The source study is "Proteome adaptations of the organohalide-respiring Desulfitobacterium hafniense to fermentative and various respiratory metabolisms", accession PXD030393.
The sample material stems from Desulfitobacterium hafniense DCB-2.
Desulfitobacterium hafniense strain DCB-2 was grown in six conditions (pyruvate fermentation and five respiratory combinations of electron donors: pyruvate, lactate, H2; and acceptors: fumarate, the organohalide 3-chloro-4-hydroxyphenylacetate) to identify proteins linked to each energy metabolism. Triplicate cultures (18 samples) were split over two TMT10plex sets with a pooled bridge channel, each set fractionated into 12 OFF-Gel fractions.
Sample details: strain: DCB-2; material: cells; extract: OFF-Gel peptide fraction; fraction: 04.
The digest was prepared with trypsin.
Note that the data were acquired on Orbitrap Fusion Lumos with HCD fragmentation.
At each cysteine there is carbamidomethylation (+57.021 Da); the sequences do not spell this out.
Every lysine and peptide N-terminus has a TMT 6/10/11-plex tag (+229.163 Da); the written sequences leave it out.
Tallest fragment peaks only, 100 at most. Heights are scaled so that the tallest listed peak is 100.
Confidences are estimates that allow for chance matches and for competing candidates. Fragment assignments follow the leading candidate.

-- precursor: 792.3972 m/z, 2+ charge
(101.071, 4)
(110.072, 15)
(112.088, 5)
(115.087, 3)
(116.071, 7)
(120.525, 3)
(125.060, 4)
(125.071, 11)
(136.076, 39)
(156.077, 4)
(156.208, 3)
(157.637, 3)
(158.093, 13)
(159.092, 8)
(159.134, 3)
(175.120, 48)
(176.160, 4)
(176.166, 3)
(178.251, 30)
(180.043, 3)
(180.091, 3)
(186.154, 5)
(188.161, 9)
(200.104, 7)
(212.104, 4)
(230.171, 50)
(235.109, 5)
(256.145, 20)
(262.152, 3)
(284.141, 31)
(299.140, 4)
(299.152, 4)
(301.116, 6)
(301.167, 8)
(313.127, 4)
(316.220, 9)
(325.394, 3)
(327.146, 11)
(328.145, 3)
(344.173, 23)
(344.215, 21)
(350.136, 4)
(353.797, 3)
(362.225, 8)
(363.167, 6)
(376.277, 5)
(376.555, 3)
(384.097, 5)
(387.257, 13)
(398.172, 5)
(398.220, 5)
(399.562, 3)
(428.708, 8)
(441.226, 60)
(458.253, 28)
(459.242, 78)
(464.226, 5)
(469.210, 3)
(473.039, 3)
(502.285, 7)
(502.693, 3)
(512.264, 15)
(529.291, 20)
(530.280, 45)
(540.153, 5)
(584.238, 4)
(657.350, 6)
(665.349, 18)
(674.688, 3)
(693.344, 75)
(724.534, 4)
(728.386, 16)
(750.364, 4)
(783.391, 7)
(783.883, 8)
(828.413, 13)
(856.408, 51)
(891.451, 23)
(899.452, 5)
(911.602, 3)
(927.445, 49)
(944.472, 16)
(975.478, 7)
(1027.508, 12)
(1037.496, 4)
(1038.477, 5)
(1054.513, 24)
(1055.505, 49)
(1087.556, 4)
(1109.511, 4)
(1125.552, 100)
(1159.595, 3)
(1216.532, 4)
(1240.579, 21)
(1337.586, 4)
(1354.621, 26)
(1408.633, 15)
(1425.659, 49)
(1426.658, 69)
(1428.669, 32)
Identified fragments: 175.120 -> y1, 458.253 -> y3, 529.291 -> y4, 657.350 -> y5, 728.386 -> y6, 891.451 -> y7, 1054.513 -> y8, 1125.552 -> y9, 1240.579 -> y10, 344.215 -> b1, 459.242 -> b2, 530.280 -> b3, 693.344 -> b4, 856.408 -> b5, 927.445 -> b6, 1055.505 -> b7, 158.093 -> y1-NH3, 344.173 -> y2-NH3, 512.264 -> b3-H2O, 1037.496 -> b7-H2O, 1038.477 -> b7-NH3, 1109.511 -> b8-NH3, 316.220 -> a1, 502.285 -> a3, 665.349 -> a4, 828.413 -> a5, 899.452 -> a6, 1027.508 -> a7, 783.391 -> precursor-H2O++, 783.883 -> precursor-NH3++, 200.104 -> internal AQ, 235.109 -> internal AY, 256.145 -> internal PW-CO, 284.141 -> internal PW, 350.136 -> internal DAY, 363.167 -> internal YAQ, 398.172 -> internal AYY, 469.210 -> internal AYYA, 101.071 -> immonium Q, 112.088 -> immonium R-NH3, 136.076 -> immonium Y, 159.092 -> immonium W, 230.171 -> cleaved tag
Candidates: {"NDAYYAQAPWR": "99%"}
Formula: C70[13C]4H103N18[15N]O20
Calculated mass: 1582.7731 Da
Intensity explained: 65%
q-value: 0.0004
Protein's organism: Desulfitobacterium hafniense